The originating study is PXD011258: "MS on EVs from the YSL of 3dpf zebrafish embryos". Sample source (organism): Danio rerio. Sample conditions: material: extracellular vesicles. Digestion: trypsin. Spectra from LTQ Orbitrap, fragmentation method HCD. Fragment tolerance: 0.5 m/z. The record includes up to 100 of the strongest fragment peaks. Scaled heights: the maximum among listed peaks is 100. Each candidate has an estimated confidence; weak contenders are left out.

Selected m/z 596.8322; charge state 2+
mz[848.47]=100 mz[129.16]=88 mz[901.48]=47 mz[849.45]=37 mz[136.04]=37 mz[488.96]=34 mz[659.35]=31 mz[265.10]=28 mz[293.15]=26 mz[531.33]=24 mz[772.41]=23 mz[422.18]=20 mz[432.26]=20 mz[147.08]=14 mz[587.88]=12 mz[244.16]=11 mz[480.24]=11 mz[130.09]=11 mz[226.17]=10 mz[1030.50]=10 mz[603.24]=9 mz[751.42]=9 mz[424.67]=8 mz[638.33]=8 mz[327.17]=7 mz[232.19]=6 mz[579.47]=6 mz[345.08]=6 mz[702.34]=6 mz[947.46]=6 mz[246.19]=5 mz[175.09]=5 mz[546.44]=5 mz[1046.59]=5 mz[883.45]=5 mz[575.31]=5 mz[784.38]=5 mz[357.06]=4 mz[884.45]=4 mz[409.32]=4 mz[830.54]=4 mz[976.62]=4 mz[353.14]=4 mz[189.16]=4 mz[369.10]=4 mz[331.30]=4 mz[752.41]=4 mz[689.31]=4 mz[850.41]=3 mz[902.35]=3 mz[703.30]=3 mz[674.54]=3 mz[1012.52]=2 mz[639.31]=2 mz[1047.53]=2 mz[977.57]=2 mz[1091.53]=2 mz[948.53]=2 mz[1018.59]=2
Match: TDKPLASAYVK 99%
Elemental formula: C54H89N13O17; Mass error: -0.1 ppm; Intensity explained: 56%; Bond coverage: 9 of 10; Specificity: one end was not made by the enzyme; Residues the ladder does not order: A6-S7
Peak annotations:
y1+ 147.08
y2+ 246.19
y3+ 409.32
y4+ 480.24
y6+ 638.33
y7+ 751.42
y8+ 848.47
y8++ 424.67
y9+ 976.62
y9++ 488.96
y10+ 1091.53
y10++ 546.44
b3+ 345.08
b8+ 784.38
b9+ 947.46
b10+ 1046.59
y1-H2O+ 129.16
y8-H2O+ 830.54
b3-H2O+ 327.17
a2+ 189.16
a10+ 1018.59
precursor-H2O++ 587.88
imm. Y 136.04
y6+ M+1 639.31
y7+ M+1 752.41
y8+ M+1 849.45
b9+ M+1 948.53
y9+ M+1 977.57
b10+ M+1 1047.53